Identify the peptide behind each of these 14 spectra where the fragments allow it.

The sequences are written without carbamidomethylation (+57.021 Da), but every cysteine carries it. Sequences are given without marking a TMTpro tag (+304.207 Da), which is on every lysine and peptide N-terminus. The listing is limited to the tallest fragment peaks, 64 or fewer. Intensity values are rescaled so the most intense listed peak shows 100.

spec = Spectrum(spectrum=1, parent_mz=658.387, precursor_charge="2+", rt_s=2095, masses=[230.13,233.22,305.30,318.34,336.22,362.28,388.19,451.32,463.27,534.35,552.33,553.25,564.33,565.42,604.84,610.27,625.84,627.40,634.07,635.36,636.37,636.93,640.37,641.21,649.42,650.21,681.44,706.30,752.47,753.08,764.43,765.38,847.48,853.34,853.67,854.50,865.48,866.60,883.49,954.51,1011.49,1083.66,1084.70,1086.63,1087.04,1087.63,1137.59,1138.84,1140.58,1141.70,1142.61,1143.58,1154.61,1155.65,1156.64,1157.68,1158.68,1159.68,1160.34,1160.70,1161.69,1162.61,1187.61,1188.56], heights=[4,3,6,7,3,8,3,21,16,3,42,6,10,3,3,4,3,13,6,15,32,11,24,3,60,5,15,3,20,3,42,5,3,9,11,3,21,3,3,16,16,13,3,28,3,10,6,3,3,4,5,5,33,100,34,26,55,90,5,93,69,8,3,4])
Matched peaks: b1 362.28 | y1 451.32 | b2 463.27 | y2 552.33 | y2 iso1 553.25 | b4 635.36 | precursor-18(2+) 649.42 | y3 681.44 | b5 764.43 | b6-18 847.48 | y5 853.67 | y5 iso1 854.50 | b6 865.48 | b6 iso1 866.60 | y6 954.51
Sequence: GTATETK, probability 95%

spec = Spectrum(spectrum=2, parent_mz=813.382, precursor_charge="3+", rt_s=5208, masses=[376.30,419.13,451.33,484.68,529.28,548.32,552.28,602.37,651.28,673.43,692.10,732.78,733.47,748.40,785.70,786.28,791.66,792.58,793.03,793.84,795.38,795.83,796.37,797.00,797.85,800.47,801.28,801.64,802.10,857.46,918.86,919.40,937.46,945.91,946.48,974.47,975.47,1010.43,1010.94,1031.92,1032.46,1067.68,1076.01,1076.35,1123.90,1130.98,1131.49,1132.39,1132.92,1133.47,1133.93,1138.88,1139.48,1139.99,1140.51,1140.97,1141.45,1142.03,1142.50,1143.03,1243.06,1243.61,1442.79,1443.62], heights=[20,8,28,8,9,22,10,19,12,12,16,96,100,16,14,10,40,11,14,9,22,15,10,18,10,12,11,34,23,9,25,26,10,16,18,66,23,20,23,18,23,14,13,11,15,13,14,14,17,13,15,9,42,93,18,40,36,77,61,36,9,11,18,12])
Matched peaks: b1 376.30 | y3 419.13 | y4 548.32 | b3 602.37 | y11(2+) 651.28 | b4 673.43 | y12(2+) 732.78 | y6-18 795.38 | y15(2+) 919.40 | b14(2+) 945.91 | b6 974.47 | b6 iso1 975.47 | b15(2+) 1010.94 | y17(2+) 1031.92 | b16(2+) 1076.01 | b17(2+) 1132.92
Sequence: APEAWDYGQGFVNEEMIR with a sodium ion in place of a proton (+21.982 Da); the site is not settled, probability 40%

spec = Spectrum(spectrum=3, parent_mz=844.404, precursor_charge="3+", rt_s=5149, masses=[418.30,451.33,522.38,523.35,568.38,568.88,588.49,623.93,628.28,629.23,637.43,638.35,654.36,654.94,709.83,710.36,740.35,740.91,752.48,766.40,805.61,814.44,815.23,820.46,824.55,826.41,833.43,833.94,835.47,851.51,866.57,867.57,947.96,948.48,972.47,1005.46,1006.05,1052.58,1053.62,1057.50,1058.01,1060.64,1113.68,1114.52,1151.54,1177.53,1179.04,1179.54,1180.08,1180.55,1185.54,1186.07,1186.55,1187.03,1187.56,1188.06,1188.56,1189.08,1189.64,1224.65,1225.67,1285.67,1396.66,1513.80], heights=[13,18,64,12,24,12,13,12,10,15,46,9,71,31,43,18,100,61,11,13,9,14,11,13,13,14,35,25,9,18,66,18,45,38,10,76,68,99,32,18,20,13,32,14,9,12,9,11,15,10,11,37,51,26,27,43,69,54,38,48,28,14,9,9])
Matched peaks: b1 418.30 | y1 451.33 | y2 522.38 | y2 iso1 523.35 | b3 588.49 | y3 637.43 | y3 iso1 638.35 | y9(2+) 654.36 | b11(2+) 709.83 | y11(2+) 740.35 | y4 752.48 | y13-18(2+) 824.55 | y13(2+) 833.43 | y5 851.51 | b5 866.57 | b5 iso1 867.57 | b15(2+) 947.96 | y15(2+) 972.47 | b16(2+) 1005.46 | b7 1052.58 | b7 iso1 1053.62 | y17(2+) 1057.50 | y7 1113.68 | y7 iso1 1114.52 | b9 1224.65 | b9 iso1 1225.67
Sequence: LGIYDADGDGDFDVDDAK, carrying a sodium ion in place of a proton (+21.982 Da) at an undetermined site, probability 90%

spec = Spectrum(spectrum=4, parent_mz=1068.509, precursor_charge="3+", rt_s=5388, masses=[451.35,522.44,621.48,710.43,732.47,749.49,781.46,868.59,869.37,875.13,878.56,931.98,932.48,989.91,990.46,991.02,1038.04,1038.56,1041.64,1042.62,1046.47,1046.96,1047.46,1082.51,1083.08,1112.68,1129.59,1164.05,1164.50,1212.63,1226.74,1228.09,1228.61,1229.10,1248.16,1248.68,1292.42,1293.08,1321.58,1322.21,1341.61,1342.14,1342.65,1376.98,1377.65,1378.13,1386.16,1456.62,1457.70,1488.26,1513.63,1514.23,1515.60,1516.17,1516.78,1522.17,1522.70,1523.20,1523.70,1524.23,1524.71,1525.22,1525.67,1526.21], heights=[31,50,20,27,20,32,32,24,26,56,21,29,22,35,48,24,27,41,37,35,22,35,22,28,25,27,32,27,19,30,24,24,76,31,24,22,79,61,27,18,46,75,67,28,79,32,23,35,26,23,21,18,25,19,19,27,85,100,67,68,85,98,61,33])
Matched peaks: y1 451.35 | y2 522.44 | y3 621.48 | b3 710.43 | y4-17 732.47 | y4 749.49 | b4 781.46 | b5 868.59 | y5 878.56 | y13(2+) 931.98 | b14(2+) or y14(2+) 989.91 | y15(2+) 1038.04 | y6 1041.64 | b15(2+) 1046.47 | y7 1112.68 | b7 1129.59 | b18(2+) 1228.09 | b19(2+) 1292.42 | y20(2+) 1321.58 | b9 or b20(2+) 1341.61 | b10 1456.62 | b10 iso1 1457.70
Sequence: EEFASTCPDDEEIELAYEQVAK with a sodium ion in place of a proton (+21.982 Da); the site is not settled, probability 90%

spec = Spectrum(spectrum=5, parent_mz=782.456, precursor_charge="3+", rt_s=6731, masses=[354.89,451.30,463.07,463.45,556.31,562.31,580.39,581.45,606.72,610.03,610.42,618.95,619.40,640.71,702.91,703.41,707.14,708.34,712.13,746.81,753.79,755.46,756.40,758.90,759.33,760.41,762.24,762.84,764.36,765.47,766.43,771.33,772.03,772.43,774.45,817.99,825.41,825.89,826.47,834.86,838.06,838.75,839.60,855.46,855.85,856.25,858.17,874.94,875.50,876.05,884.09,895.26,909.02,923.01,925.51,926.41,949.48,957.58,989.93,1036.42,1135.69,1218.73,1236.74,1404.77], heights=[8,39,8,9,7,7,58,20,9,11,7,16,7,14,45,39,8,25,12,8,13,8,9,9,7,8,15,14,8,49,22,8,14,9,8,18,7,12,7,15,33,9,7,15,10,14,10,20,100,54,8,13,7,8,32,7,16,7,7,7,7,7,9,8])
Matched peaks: y5(2+) 354.89 | y9-18(2+) 580.39 | b9(2+) 640.71 | y11(2+) 702.91 | y5 708.34 | y12(2+) 746.81 | b11(2+) 762.24 | a5 825.41 | y11 1404.77
Sequence: YLQGSSVQLRSLRLTYR picked at isotope +1, probability 55%

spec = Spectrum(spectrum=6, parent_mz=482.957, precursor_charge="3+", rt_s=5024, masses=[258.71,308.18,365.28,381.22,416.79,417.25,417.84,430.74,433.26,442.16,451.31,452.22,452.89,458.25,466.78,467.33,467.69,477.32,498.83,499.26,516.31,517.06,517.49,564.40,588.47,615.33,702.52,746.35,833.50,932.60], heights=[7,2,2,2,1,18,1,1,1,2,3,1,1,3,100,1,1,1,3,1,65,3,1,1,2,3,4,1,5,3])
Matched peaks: y1 451.31 | y1 iso1 452.22 | b6(2+) 498.83
Sequence: N[+0.9840]PQTHLK, probability 55%; alternatively NPQ[+0.9840]THLK, probability 15%

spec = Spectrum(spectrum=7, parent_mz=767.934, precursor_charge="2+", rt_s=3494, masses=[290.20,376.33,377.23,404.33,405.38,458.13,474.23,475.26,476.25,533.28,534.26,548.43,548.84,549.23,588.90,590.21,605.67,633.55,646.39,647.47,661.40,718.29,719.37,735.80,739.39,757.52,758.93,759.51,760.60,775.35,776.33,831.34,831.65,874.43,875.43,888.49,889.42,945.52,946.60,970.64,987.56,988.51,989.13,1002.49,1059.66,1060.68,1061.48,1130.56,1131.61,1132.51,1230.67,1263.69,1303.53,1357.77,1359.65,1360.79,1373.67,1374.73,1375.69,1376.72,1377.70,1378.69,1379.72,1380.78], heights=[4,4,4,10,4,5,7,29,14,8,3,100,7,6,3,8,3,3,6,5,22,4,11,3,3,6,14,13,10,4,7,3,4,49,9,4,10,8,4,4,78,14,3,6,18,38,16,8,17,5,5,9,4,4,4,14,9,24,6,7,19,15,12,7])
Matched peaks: a1 376.33 | b1 404.33 | y4 534.26 | b3 646.39 | b4-18 757.52 | precursor-18(2+) 758.93 | b4 775.35 | b5 888.49 | y7 889.42 | b7 1130.56 | y9 1131.61 | y9 iso1 1132.51 | b9 1360.79
Sequence: VIEELLQ[+0.9840]TER, probability 30%

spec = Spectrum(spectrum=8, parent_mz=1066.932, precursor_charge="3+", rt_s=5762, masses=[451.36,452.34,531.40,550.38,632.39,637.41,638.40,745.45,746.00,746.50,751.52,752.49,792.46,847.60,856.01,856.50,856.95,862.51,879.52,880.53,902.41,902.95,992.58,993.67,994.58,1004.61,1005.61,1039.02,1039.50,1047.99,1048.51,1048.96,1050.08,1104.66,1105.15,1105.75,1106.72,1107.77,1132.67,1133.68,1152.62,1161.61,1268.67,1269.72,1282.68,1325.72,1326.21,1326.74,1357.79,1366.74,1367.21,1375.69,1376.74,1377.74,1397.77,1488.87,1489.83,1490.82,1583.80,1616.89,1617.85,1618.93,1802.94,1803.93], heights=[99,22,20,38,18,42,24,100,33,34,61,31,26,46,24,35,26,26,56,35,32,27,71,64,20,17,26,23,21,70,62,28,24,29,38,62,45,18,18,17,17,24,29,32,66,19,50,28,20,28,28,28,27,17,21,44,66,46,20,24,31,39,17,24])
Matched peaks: y1 451.36 | y1 iso1 452.34 | b2 531.40 | y2 550.38 | b3 632.39 | y3 637.41 | y4 751.52 | y4 iso1 752.49 | y12(2+) 856.01 | y5-17 862.51 | y5 879.52 | y5 iso1 880.53 | b14(2+) 902.41 | y6 992.58 | b7 1004.61 | b16-18(2+) or b16-17(2+) 1039.02 | b16(2+) 1047.99 | y7 1105.75 | y7 iso1 1106.72 | b8 1132.67 | y8 1268.67 | b10-18 1357.79 | b10 1375.69 | b10 iso1 1376.74 | b11 1488.87 | b12 1616.89 | b14 1802.94
Sequence: IITITGTQDQIQN[+0.9840]AQYLLQNSVK, probability 45%; alternatively IITITGTQDQIQNAQ[+0.9840]YLLQNSVK, probability 15%; alternatively IITITGTQDQIQNAQYLLQN[+0.9840]SVK, probability 10%; alternatively IITITGTQDQIQ[+0.9840]NAQYLLQNSVK, probability 5%

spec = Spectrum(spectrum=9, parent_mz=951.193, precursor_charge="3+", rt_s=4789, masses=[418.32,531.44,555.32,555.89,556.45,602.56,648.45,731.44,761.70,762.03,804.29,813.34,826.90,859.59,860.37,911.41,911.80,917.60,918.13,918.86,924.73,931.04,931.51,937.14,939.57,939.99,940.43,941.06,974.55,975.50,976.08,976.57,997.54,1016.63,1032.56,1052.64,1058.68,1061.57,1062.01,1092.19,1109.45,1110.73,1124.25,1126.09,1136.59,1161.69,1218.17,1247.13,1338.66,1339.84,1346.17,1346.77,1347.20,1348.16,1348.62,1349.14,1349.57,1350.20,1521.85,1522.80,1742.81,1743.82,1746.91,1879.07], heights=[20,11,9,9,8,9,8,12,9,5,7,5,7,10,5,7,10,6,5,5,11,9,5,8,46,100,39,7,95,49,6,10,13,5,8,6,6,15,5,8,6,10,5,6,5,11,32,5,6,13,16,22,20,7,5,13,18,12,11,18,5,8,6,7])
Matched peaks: b1 418.32 | b2 531.44 | y6(2+) 555.32 | b3 602.56 | y8(2+) 648.45 | b4 731.44 | y10(2+) 761.70 | b6 859.59 | y14(2+) 939.99 | b7 974.55 | b7 iso1 975.50 | y16(2+) 1032.56 | y10 1521.85 | b15 1742.81
Sequence: IIAEGAN[+0.9840]GPTTPEADKIFLER, probability 90%

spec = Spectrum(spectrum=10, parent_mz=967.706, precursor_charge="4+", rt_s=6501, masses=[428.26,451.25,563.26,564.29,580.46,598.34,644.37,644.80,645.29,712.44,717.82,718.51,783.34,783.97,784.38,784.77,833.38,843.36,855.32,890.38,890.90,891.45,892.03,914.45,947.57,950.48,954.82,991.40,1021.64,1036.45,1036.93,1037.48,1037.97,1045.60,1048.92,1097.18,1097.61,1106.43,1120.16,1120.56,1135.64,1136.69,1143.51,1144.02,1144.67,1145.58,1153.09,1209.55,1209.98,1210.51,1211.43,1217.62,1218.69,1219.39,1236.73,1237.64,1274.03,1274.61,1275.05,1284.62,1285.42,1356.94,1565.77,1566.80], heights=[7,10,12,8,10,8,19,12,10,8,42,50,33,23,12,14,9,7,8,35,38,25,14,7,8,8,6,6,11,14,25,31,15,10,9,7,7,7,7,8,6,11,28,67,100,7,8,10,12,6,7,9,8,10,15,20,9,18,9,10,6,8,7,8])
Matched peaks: y5 563.26 | y6-18 644.37 | b12(2+) 717.82 | b13(2+) 783.34 | b6 890.38 | b7 947.57 | y10-17 991.40 | b17(2+) or y19-18(2+) 1036.45 | y19(2+) 1045.60 | y12 1236.73 | b13 1565.77
Sequence: AGCALLGGETAEMPDMYPP[+15.9949]GEYDLAGFAVGAMER picked at isotope +1, probability 40%; alternatively AGCALLGGETAEMPDM[+15.9949]YPPGEYDLAGFAVGAMER picked at isotope +1, probability 10%; alternatively AGCALLGGETAEM[+15.9949]PDMYPPGEYDLAGFAVGAMER picked at isotope +1, probability 5%

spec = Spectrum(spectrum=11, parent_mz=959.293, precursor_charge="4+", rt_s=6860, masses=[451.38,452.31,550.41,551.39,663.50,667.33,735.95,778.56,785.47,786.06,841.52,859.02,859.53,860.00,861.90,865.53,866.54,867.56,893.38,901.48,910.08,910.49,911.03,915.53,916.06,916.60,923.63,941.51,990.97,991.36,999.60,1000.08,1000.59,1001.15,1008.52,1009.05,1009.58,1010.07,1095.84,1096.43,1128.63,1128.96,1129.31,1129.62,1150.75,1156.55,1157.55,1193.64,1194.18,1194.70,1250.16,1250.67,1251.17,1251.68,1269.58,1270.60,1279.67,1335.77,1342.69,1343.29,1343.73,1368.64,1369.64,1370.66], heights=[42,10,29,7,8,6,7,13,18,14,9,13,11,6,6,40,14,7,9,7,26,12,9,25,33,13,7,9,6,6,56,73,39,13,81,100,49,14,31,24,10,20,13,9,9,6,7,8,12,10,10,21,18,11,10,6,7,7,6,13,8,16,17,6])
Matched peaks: y1 451.38 | y1 iso1 452.31 | y2 550.41 | y2 iso1 551.39 | y3 663.50 | a4 667.33 | b8(2+) 735.95 | y4 778.56 | b9(2+) 785.47 | b10(2+) 859.02 | y5 865.53 | y5 iso1 866.54 | y14(2+) 910.08 | b11(2+) 915.53 | b13-18(2+) 999.60 | b13(2+) 1009.05 | y8 1150.75 | b16(2+) 1193.64 | b17(2+) 1250.67 | y10 1335.77 | b19(2+) 1342.69
Sequence: GLYGIKDDVFLSVPCILGQN[+0.9840]GISDLVK, probability 90%

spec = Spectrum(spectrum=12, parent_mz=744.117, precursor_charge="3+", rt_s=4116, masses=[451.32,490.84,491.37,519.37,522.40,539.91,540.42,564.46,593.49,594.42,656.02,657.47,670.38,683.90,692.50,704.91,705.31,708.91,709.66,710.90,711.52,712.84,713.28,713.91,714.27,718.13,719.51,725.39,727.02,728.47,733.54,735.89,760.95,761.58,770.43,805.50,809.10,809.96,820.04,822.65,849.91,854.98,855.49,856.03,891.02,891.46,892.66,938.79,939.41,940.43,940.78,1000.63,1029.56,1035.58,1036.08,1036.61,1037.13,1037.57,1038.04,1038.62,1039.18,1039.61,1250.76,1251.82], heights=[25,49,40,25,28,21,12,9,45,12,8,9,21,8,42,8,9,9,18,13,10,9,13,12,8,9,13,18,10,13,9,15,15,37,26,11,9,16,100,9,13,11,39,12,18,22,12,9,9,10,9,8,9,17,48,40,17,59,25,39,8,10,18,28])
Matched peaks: y1 451.32 | b3(2+) 490.84 | b4(2+) 519.37 | y2 522.40 | y3 593.49 | y3 iso1 594.42 | b7(2+) 670.38 | y4 692.50 | b9(2+) 770.43 | y5 805.50 | b11(2+) 855.49 | b4 1037.57 | y10 1250.76
Sequence: KQN[+0.9840]GMGLSIVAAK, probability 98%

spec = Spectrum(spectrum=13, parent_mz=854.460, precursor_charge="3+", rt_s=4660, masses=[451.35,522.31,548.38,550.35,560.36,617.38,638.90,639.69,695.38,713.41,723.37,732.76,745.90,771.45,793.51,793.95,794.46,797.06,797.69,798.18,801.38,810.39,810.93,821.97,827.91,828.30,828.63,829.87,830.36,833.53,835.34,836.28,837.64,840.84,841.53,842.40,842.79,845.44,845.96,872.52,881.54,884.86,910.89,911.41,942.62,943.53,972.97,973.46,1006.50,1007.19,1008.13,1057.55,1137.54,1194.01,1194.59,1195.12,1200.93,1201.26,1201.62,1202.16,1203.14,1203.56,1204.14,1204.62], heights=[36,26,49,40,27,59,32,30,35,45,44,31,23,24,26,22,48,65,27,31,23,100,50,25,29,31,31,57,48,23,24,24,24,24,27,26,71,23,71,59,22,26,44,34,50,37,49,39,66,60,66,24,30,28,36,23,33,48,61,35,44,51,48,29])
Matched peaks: y1 451.35 | y2 550.35 | b3 617.38 | y10(2+) 745.90 | y4 793.51 | y11-18(2+) 801.38 | y11(2+) 810.39 | b12(2+) 835.34 | b13(2+) 884.86 | b6 942.62 | b6 iso1 943.53 | y14(2+) 972.97 | b15(2+) 1006.50
Sequence: QAIPLDENEGIYVQDVK with a sodium ion in place of a proton (+21.982 Da); the site is not settled, probability 40%

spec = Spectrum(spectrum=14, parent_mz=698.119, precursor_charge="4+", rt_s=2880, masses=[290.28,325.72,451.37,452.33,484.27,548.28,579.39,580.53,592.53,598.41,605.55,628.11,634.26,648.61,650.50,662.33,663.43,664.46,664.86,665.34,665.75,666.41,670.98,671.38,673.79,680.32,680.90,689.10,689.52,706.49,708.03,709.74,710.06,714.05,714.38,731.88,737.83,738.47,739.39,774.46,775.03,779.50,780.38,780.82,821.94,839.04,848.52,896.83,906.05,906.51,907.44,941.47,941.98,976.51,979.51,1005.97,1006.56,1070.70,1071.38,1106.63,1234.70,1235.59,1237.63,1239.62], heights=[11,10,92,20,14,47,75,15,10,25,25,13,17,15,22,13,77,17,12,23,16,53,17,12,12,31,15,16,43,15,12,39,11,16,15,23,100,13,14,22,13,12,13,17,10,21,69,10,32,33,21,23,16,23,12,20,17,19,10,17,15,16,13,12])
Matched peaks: y2(2+) 290.28 | y3(2+) 325.72 | y1 451.37 | y1 iso1 452.33 | y9(3+) 548.28 | y2 579.39 | y2 iso1 580.53 | y3 650.50 | b4 663.43 | b4 iso1 664.46 | b11-18(2+) 680.90 | y7(2+) 706.49 | y14(3+) 709.74 | y4 779.50 | b12(2+) 906.05 | b13(2+) 941.47 | b7 976.51 | y6 979.51 | b14(2+) 1005.97 | b15(2+) 1070.70
Sequence: EGTAPSEN[+0.9840]GETKAEEAQK, probability 85%

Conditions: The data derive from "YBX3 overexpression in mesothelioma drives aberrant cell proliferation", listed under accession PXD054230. Sample from Homo sapiens. Experimental condition: material: cultured cells; mixed conditions: mesothelioma patient-derived cell lines 7T, 8T, 13T and healthy primary control cells. Cleavage enzyme: trypsin. For these measurements the instrument was Orbitrap Fusion Lumos and fragmentation was done by CID. Low-resolution MS/MS; allow 0.5 m/z on fragment masses.